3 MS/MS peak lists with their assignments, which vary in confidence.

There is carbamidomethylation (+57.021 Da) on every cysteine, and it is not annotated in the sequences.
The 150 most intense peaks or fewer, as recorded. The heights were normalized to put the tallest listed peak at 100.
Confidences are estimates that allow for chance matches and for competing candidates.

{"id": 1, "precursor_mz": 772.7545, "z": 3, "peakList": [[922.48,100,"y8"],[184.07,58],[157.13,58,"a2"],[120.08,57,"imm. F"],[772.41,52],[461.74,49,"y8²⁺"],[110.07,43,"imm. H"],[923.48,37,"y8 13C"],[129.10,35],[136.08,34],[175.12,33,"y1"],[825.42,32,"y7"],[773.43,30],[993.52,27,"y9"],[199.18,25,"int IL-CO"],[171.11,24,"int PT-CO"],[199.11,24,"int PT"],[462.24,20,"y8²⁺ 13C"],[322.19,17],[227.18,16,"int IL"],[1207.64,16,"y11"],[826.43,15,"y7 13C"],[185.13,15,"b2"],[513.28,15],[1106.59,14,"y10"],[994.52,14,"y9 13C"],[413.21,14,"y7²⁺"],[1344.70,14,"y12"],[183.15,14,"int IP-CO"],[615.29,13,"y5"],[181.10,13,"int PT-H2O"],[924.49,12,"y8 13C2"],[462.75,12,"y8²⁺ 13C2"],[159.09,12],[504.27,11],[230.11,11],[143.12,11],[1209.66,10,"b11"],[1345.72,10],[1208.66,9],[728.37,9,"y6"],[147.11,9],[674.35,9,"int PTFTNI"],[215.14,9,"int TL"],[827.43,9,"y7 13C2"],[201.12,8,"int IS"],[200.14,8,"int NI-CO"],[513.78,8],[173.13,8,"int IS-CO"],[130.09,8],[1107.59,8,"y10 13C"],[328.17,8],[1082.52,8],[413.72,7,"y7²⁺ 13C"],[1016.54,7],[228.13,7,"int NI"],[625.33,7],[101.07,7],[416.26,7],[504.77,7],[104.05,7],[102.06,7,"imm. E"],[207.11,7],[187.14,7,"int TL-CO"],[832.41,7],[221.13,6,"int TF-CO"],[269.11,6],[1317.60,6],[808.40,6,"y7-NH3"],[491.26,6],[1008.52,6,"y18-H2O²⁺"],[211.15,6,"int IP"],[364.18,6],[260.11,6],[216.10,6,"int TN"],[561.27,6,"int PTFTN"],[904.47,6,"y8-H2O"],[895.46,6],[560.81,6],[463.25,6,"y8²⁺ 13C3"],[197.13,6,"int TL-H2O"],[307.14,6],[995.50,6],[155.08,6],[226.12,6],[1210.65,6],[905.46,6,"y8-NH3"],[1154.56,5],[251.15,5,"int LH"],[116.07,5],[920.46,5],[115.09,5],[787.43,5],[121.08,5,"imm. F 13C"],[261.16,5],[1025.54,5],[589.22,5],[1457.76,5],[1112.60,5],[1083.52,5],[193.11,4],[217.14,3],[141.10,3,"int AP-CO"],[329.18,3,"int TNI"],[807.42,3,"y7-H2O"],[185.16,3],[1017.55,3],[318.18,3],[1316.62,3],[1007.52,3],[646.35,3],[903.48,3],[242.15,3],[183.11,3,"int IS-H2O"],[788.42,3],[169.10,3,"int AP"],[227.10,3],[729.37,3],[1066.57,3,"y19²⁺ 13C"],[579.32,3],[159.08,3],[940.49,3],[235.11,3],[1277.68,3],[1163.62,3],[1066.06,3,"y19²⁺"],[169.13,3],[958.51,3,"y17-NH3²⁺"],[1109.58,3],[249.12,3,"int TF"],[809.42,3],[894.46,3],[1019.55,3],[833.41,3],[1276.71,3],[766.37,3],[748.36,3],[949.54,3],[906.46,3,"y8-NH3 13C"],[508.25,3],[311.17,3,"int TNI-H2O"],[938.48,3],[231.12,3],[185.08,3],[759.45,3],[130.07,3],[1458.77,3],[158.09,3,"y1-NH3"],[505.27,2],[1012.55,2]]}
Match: AIPTFTNILHTLAPPISSHER at M+1, probability 90% or AIPTFTN(deam)ILHTLAPPISSHER, probability 5%
Formula: C105H167N29O30
Species: Neurospora crassa

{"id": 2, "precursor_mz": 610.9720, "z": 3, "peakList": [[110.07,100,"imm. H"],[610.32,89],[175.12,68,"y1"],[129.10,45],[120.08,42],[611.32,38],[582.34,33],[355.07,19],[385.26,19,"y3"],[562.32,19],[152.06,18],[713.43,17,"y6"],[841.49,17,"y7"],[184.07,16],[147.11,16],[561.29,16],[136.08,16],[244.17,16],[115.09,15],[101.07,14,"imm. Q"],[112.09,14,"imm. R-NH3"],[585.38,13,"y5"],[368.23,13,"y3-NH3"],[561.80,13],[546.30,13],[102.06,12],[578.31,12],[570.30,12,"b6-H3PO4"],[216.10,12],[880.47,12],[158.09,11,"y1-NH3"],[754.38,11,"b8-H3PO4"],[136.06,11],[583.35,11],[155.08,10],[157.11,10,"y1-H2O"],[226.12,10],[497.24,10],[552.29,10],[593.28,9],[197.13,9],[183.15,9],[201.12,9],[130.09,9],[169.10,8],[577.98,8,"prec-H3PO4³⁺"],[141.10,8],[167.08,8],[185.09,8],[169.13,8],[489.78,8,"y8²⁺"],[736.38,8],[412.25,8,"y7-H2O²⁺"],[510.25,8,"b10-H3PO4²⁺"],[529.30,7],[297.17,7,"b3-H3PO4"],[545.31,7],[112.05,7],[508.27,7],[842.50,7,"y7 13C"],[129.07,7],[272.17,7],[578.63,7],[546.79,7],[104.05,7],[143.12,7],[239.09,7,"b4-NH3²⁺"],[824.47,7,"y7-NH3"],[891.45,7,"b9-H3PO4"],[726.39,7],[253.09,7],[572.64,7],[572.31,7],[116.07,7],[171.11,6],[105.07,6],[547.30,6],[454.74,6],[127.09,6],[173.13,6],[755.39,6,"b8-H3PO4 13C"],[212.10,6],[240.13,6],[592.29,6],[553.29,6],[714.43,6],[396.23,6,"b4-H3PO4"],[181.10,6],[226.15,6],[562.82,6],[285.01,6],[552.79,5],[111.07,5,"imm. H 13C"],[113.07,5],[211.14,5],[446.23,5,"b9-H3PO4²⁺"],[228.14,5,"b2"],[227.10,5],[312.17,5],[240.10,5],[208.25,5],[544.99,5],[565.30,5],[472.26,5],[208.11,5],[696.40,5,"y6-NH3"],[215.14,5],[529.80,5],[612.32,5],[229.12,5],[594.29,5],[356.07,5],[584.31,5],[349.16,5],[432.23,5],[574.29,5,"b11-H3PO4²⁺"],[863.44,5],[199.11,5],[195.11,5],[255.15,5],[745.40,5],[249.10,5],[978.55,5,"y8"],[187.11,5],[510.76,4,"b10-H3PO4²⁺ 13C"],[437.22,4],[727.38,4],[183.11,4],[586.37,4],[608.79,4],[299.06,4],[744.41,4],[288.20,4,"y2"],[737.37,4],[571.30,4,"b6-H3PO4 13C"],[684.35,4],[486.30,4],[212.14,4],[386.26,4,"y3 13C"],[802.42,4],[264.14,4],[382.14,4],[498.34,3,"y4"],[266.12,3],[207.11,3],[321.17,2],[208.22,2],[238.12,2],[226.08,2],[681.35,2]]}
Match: RAS(ph)VSSPSHQQSIPLR at M+1, probability 55% or RASVSS(ph)PSHQQSIPLR at M+1, probability 30% or RASVS(ph)SPSHQQSIPLR at M+1, probability 10% or RASVSSPS(ph)HQQSIPLR at M+1, probability 5%
Species: Neurospora crassa

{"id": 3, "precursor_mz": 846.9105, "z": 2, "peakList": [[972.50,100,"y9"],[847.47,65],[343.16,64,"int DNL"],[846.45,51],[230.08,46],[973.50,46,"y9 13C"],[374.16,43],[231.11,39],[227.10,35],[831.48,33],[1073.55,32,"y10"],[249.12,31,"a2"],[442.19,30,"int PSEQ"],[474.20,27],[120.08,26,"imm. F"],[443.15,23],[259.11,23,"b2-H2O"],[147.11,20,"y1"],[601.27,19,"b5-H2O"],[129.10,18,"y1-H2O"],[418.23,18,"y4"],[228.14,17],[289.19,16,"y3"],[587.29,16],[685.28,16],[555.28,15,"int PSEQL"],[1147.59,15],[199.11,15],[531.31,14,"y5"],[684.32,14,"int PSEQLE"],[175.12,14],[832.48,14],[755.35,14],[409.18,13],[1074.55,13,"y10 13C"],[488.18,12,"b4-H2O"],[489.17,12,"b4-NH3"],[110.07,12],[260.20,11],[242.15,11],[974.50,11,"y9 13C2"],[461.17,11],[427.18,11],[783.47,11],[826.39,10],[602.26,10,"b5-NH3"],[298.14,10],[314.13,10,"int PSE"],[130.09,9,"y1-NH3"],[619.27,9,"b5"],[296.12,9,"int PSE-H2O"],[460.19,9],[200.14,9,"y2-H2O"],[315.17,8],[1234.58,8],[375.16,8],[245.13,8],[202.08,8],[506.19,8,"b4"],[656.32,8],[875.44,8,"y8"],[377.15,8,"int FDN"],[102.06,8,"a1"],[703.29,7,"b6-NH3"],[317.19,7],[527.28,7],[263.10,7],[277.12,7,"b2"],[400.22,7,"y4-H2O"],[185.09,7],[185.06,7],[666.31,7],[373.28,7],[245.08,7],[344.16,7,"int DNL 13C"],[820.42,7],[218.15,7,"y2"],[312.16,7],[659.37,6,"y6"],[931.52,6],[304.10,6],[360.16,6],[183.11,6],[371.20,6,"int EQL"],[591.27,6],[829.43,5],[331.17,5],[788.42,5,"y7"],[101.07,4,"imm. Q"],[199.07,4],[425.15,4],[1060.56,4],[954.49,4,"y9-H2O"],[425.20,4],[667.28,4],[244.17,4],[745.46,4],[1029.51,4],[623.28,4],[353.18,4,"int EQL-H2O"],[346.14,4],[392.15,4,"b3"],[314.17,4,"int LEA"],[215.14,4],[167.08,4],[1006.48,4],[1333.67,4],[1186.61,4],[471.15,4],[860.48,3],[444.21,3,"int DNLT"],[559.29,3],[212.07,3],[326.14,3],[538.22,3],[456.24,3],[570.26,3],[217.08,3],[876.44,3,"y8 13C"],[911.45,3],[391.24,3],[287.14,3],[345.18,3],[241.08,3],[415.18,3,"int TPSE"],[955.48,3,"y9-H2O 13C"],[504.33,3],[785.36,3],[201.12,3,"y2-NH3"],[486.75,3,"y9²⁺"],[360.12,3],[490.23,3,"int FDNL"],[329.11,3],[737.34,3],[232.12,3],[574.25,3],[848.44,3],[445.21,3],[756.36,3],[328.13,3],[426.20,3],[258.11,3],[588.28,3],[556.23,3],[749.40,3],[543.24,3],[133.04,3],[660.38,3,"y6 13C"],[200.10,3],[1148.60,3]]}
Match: EFDNLTPSEQLEAAK at M+1, probability 99%
Formula: C73H114N18O28
Species: Neurospora crassa

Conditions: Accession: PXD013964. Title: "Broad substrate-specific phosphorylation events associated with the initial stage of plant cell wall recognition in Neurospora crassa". This one is from Neurospora crassa. The peptides come from proteins digested with trypsin. Instrument | Q Exactive.